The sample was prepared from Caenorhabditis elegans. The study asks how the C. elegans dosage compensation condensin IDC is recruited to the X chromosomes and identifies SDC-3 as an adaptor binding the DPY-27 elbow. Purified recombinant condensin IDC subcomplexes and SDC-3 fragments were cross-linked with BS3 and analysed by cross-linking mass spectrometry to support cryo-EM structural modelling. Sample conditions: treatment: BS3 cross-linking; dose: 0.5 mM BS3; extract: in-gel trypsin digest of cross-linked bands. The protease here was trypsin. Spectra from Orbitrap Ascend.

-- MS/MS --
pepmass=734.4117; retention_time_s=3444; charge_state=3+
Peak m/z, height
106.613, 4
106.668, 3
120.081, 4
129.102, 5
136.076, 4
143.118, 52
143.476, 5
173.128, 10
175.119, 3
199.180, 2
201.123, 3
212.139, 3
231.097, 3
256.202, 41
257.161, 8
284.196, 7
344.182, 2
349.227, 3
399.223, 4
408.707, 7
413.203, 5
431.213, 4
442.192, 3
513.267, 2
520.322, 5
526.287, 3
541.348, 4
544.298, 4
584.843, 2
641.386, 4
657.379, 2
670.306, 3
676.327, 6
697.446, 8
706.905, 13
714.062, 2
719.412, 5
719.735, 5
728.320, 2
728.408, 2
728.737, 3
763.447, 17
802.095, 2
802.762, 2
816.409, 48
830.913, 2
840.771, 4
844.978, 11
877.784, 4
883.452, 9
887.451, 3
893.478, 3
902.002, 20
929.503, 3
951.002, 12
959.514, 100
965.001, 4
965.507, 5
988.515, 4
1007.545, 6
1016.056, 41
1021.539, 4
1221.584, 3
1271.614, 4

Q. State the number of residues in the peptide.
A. Residue count: 18.

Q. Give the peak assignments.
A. y1+ +R 175.119 | y5+ 541.348 | y6+ +R 697.446 | y6++ 349.227 | y9++ +VKD 520.322 | y10++ +E 584.843 | y11++ +L 641.386 | y12++ +M 706.905 | y13++ +L 763.447 | y14++ +Y 844.978 | y15++ +N 902.002 | y16++ +D 959.514 | y17++ +L 1016.056 | b2+ +(cam)-IL 284.196 | b3+ +D 399.223 | b4+ +N 513.267 | b5+ +Y 676.327 | y16-NH3++ 951.002 | y17-NH3++ 1007.545 | a1+ 143.118 | a2+ 256.202 | parent-H2O+++ 728.408 | parent-NH3+++ 728.737 | immonium Y 136.076

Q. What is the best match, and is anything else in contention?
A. (cam)-ILDNYLMLEVKDRPVIGR
Posterior probability: 0.85
Runners-up: none found

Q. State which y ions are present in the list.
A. y1, y5, y6, y9, y10, y11, y12, y13, y14, y15, y16 and y17.

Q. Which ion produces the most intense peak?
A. Ion: y16++. m/z: 959.514. Corresponds to the last 16 residues (DNYLMLEVKDRPVIGR), charge 2+.

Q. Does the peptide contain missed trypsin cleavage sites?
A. Yes; the enzyme missed 1, after K11.

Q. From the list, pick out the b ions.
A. b2, b3, b4 and b5.